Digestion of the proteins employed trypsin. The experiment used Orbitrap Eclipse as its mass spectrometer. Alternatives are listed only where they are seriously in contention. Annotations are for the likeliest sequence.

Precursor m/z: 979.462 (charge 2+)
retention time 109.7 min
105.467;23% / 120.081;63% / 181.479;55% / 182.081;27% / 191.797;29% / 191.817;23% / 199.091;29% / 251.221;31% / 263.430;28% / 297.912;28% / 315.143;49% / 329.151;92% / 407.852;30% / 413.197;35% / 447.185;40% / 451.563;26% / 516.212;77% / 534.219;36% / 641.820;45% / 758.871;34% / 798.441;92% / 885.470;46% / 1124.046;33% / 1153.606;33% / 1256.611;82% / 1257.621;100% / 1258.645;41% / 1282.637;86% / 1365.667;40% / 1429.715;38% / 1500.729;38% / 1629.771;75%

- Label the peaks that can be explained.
  120.08 = imm(F), 182.08 = y1, 329.15 = y2, 641.82 = b12(2+), 798.44 = b7, 885.47 = b8, 1153.61 = b11, 1282.64 = b12, 1429.72 = b13, 1500.73 = b14, 1629.77 = b15

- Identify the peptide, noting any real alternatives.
  KEELNAISGPNEFAEFY
Probability correct: 99%

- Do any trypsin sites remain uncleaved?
  Cleavage did not occur after K1; the total is 1.

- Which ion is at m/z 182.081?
  At m/z 182.081 the ion is y1, which denotes the last residue (Y), charge 1+.

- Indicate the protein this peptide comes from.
  Splicing factor 3A subunit 3 (SF3A3, Q12874), residues 69 to 85.

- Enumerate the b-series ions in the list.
  b7, b8, b11, b12, b13, b14 and b15.